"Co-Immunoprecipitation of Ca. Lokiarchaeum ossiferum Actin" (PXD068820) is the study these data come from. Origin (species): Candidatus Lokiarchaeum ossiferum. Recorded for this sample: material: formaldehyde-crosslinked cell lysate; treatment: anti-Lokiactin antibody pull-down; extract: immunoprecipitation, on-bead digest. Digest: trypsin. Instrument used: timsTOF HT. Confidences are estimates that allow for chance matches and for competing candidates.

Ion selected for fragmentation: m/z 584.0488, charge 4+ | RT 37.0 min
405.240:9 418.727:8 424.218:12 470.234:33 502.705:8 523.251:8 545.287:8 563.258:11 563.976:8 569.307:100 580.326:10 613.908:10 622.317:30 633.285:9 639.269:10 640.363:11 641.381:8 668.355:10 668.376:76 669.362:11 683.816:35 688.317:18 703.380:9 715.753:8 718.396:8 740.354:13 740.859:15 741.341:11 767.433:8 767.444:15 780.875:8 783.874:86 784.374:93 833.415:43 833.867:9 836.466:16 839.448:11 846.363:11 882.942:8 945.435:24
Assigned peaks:
- 424.22: y3+
- 622.32: y5+
- 683.82: y12++
- 740.35: y13++
- 783.87: y14++
- 833.42: y15++
- 882.94: y16++
- 470.23: b4+
- 569.31: b5+
- 668.38: b6+
- 767.44: b7+
- 703.38: y6-H2O+
- 836.47: b8-H2O+
- 418.73: b8-H2O++
- 740.86: b14-NH3++
- 784.37: y14++ isotope
Plausible peptides:
1) RPTDVVVSISDDRGDVPTYNK - 0.90
Mods: none; Elemental formula: C99H161N29O36; Theoretical neutral mass: 2332.1659 Da; Error: +0.1 ppm; Backbone bonds with an ion: 8 of 20; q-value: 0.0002; Source protein: ATP citrate synthase (NEF87_000072, A0ABY6HJT3); Protein positions: 352-372; Organism: Candidatus Lokiarchaeum; Observed mass: 2332.166 Da; Order not shown by the fragments: R1-D4, S10-V16, P17-T18, Y19-K21